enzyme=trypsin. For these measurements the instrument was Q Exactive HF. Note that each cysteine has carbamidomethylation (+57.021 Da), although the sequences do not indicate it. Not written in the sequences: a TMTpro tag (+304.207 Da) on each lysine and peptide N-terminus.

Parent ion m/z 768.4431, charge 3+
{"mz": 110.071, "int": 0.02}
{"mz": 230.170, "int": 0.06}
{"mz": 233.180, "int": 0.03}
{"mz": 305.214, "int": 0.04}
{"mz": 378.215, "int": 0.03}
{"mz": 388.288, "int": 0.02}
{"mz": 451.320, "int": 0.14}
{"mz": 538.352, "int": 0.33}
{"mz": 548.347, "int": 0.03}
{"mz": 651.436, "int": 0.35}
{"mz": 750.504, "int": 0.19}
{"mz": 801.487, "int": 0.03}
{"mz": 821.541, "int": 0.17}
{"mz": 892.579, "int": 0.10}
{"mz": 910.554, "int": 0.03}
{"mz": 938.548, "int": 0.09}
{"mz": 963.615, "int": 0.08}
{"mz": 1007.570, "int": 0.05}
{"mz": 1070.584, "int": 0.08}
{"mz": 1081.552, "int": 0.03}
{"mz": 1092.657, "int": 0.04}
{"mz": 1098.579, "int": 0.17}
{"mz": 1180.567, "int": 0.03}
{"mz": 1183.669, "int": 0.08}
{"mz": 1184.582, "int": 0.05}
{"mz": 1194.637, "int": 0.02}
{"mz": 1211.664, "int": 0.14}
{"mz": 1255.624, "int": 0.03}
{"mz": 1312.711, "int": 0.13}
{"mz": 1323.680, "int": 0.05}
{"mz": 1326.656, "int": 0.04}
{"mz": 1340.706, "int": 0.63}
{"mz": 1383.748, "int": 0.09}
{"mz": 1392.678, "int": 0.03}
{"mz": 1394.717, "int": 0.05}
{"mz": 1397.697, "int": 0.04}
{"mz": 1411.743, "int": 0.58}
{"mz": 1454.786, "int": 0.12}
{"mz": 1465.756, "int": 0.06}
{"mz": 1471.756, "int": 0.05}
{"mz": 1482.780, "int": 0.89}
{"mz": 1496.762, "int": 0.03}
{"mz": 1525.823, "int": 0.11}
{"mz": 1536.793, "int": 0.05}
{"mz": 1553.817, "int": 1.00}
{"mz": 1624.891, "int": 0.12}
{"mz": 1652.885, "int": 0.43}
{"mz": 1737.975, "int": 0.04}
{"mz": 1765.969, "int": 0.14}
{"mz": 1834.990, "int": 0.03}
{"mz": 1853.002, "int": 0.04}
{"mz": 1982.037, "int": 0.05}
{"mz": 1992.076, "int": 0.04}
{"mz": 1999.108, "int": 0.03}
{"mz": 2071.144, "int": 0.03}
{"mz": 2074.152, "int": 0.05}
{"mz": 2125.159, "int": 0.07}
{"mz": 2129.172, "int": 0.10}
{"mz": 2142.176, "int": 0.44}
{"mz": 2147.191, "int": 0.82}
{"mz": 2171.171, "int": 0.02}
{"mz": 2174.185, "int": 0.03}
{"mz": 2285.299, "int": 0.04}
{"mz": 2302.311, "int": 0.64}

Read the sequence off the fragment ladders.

With m/z 768.4431 and charge 3+, the precursor has a neutral mass of 2302.307 Da.

From a start of water plus a proton (19.018), the y ions read from the C-terminal end:
y1 451.320: +432.302 = K(+304.21)
y2 538.352: +87.032 = S
y3 651.436: +113.084 = L/I
y4 750.504: +99.068 = V
y5 821.541: +71.037 = A
y6 892.579: +71.038 = A
y7 963.615: +71.036 = A
y8 1092.657: +129.042 = E
Last y -> MH+ (whole peptide): 1210.66 = a gap (residues unknown)

Series: b; read from: N-terminus; start: a proton (1.007):
b2 548.347: +547.340 = tentatively R + S, after taking off the terminal +304.21, order unknown
b 801.487: +253.140 = tentatively P + R, order unknown
b 938.548: +137.061 = H
b 1098.579: +160.031 = C(+57.02)
b 1211.664: +113.085 = L/I
b 1340.706: +129.042 = E
b 1411.743: +71.037 = A
b 1482.780: +71.037 = A
b 1553.817: +71.037 = A
b 1652.885: +99.068 = V
b 1765.969: +113.084 = L/I
b 1853.002: +87.033 = S
From the last b ion up to MH+ less water: 432.30 = K(+304.21)

Partial sequence: <gap 547.340><gap 253.140>HCLEAAAVLSK. Mass does not tell L from I, so L stands for either.

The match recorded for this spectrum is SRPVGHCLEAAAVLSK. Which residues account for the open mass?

(tmtpro)-SR accounts for the 547.340 gap (calc. 547.340).
PVG accounts for the 253.140 gap (calc. 253.143).
Whole peptide: calculated 2302.308 Da, measured 2302.307.

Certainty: confident
What each peak is: 110.071 -> H immonium; 305.214 -> cleaved tag; 451.320 -> y1; 538.352 -> y2; 548.347 -> b2; 651.436 -> y3; 750.504 -> y4; 801.487 -> b5; 821.541 -> y5; 892.579 -> y6; 910.554 -> a6; 938.548 -> b6; 963.615 -> y7; 1070.584 -> a7; 1081.552 -> b7-NH3; 1092.657 -> y8; 1098.579 -> b7; 1183.669 -> a8; 1194.637 -> b8-NH3; 1211.664 -> b8; 1312.711 -> a9; 1323.680 -> b9-NH3; 1340.706 -> b9; 1383.748 -> a10; 1394.717 -> b10-NH3; 1411.743 -> b10; 1454.786 -> a11; 1465.756 -> b11-NH3; 1482.780 -> b11; 1525.823 -> a12; 1536.793 -> b12-NH3; 1553.817 -> b12; 1624.891 -> a13; 1652.885 -> b13; 1737.975 -> y14-H2O; 1765.969 -> b14; 1834.990 -> b15-H2O; 1853.002 -> b15